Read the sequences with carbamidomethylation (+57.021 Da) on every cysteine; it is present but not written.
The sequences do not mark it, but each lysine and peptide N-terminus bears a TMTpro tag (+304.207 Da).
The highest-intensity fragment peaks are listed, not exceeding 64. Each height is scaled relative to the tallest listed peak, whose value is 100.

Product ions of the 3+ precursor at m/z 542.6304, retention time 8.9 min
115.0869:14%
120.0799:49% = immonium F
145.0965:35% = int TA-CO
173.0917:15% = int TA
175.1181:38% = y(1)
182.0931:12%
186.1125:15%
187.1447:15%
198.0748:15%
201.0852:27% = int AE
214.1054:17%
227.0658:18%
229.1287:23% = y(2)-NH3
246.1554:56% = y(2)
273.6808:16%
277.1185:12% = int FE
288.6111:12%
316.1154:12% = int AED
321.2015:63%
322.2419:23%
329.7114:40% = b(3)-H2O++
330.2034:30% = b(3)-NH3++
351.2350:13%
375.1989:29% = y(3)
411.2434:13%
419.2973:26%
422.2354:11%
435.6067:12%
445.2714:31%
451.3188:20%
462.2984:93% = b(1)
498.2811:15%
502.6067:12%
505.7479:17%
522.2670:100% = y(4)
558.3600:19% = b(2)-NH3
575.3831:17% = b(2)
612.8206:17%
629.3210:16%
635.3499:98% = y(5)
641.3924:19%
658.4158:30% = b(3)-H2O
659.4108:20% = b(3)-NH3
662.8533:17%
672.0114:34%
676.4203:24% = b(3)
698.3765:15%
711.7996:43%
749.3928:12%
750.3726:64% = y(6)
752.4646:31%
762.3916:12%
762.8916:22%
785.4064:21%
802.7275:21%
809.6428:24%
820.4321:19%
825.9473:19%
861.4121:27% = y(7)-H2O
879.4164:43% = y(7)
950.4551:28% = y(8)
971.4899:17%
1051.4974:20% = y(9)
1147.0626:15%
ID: R[Deamidated]LTAEDLFEAR, highly likely
Mods: citrullination on R1
Elemental formula: C65[13C]7H117N17[15N]2O23
Monoisotopic mass: 1624.8745 Da
Mass error: -3.2 ppm
Share of listed intensity explained: 55%
Protein match: Plectin (PLEC, Q15149)
Species: Homo sapiens
Measured neutral mass: 1624.869 Da

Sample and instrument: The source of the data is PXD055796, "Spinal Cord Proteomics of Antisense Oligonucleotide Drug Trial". The sample was obtained from Homo sapiens. Recorded for this sample: run type: fraction series; material: spinal cord tissue; extract: high-pH reversed-phase peptide fraction; fraction: 62. The peptides result from digestion with trypsin. Fragmentation: HCD; instrument: Orbitrap Astral.